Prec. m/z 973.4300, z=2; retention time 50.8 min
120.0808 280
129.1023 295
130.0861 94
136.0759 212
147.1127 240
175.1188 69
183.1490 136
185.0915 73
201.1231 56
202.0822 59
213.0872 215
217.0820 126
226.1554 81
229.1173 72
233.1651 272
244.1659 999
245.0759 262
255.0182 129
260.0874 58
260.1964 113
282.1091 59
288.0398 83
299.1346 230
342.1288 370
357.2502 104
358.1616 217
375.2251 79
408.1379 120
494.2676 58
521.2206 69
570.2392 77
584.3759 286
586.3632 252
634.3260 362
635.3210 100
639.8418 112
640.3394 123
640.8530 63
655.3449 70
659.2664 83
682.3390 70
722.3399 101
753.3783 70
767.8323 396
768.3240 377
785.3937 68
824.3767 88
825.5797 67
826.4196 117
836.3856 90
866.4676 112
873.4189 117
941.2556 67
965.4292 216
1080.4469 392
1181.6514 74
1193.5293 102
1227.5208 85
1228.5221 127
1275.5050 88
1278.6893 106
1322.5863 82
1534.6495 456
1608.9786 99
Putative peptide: NSPLPDEIDENSMEDIK - 0.90
Mods: none
Molecular formula: C80H128N20O34S
Monoisotopic mass: 1944.8623 Da
Precursor error: -8.6 ppm
Taxon: Homo sapiens
Precursor neutral mass: 1944.845 Da
Stretches of unproven order: N1-S2, P5-D6, S12-E14
Fragment ions:
120.0808 280 n/a
129.1023 295 y1-H2O
130.0861 94 y1-NH3
136.0759 212 n/a
147.1127 240 y1
175.1188 69 n/a
183.1490 136 n/a
185.0915 73 n/a
201.1231 56 n/a
202.0822 59 b2
213.0872 215 n/a
217.0820 126 n/a
226.1554 81 n/a
229.1173 72 n/a
233.1651 272 n/a
244.1659 999 n/a
245.0759 262 n/a
255.0182 129 n/a
260.0874 58 n/a
260.1964 113 y2
282.1091 59 b3-NH3
288.0398 83 n/a
299.1346 230 b3
342.1288 370 internal PDE
357.2502 104 n/a
358.1616 217 internal DEI
375.2251 79 y3
408.1379 120 n/a
494.2676 58 n/a
521.2206 69 n/a
570.2392 77 internal PDEID
584.3759 286 n/a
586.3632 252 n/a
634.3260 362 n/a
635.3210 100 n/a
639.8418 112 n/a
640.3394 123 n/a
640.8530 63 n/a
655.3449 70 n/a
659.2664 83 n/a
682.3390 70 n/a
722.3399 101 y6
753.3783 70 n/a
767.8323 396 y13++
768.3240 377 n/a
785.3937 68 n/a
824.3767 88 y14++
825.5797 67 n/a
826.4196 117 n/a
836.3856 90 y7
866.4676 112 n/a
873.4189 117 n/a
941.2556 67 n/a
965.4292 216 y8
1080.4469 392 y9
1181.6514 74 n/a
1193.5293 102 y10
1227.5208 85 n/a
1228.5221 127 n/a
1275.5050 88 n/a
1278.6893 106 n/a
1322.5863 82 y11
1534.6495 456 y13
1608.9786 99 n/a

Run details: Sample origin: Homo sapiens. Fragmentation by HCD.